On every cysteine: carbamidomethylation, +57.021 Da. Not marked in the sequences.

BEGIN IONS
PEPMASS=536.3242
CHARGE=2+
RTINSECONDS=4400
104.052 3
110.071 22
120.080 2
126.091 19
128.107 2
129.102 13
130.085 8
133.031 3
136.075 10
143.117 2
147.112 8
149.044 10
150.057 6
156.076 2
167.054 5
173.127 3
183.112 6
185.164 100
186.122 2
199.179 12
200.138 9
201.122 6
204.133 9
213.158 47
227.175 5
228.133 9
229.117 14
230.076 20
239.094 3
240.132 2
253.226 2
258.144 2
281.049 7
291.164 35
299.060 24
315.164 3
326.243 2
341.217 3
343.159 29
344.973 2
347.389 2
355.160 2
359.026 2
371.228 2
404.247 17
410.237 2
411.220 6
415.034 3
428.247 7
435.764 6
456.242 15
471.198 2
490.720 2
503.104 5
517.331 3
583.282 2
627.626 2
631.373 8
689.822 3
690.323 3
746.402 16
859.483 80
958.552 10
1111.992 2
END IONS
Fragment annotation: 185.164 is a(2), 859.483 is y(8), 213.158 is b(2), 291.164 is y(3), 343.159 is LDN internal, 230.076 is DN internal, 404.247 is y(4), 746.402 is y(7), 456.242 is LDNI internal, 229.117 is LD internal, 129.102 is y(1)-H2O, 199.179 is II-CO internal, 958.552 is y(9), 228.133 is NI internal, 204.133 is y(2), 200.138 is NI-CO internal, 147.112 is y(1), 130.085 is y(1)-NH3, 631.373 is y(6), 428.247 is NIIS internal, 201.122 is IS internal, 183.112 is IS-H2O internal, 227.175 is II internal, 517.331 is y(5), 173.127 is IS-CO internal, 341.217 is NII internal, 240.132 is ISG-H2O internal, 371.228 is IISG internal, 186.122 is y(2)-H2O, 258.144 is ISG internal, 326.243 is b(3)
Best hit: IVLDNIISGK, 99%
Monoisotopic mass: 1070.6336 Da; Mass error: +0.3 ppm; Explained intensity: 75%; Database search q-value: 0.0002

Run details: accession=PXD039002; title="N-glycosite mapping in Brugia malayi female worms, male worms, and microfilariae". Species of origin: Brugia malayi. Worm lysis in SDS/DTT, FASP trypsin digestion, optional Fbs1-GYR N-glycopeptide enrichment, PNGase F deglycosylation in 18O water; nanoLC C18 (Aurora 25 cm) 180 min gradient, Q Exactive, top-10 stepped-energy HCD, technical triplicates. Experimental condition: material: whole worms; time: adult female; treatment: PNGase F deglycosylation in 18O water; extract: total tryptic peptides (no enrichment). Proteolysis: trypsin. Setup: Q Exactive, HCD.